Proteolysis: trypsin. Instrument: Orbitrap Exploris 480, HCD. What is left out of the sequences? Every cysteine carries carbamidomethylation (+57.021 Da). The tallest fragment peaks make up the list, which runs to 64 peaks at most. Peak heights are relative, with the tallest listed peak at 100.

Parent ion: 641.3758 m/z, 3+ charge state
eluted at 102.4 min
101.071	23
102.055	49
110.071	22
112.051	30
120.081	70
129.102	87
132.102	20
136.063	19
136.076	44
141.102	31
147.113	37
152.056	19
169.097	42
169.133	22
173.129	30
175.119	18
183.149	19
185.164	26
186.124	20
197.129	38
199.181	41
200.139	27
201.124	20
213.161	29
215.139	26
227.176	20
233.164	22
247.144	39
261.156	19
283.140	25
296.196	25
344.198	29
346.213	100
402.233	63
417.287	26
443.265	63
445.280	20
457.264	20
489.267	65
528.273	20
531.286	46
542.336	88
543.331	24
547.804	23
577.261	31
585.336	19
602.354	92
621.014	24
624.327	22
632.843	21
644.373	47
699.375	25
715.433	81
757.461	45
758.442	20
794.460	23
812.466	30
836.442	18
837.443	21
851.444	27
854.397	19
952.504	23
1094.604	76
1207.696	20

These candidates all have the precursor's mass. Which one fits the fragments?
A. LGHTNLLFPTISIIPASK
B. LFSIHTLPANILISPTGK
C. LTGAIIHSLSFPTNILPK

Candidate B: LFSIHTLPANILISPTGK.

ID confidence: high, 99%
Fragment ions: 147.113 -> y1 +K, 402.233 -> y4 +PTG, 489.267 -> y5 +S, 602.354 -> y6 +I, 715.433 -> y7 +L, 261.156 -> b2 +LF, 699.375 -> b6, 812.466 -> b7 +L, 1094.604 -> b10 +PAN, 547.804 -> b10²⁺, 1207.696 -> b11 +I, 129.102 -> y1-H2O, 186.124 -> y2-H2O, 443.265 -> b4-H2O, 794.460 -> b7-H2O, 233.164 -> a2, 283.140 -> int PAN, 110.071 -> H immonium, 120.081 -> F immonium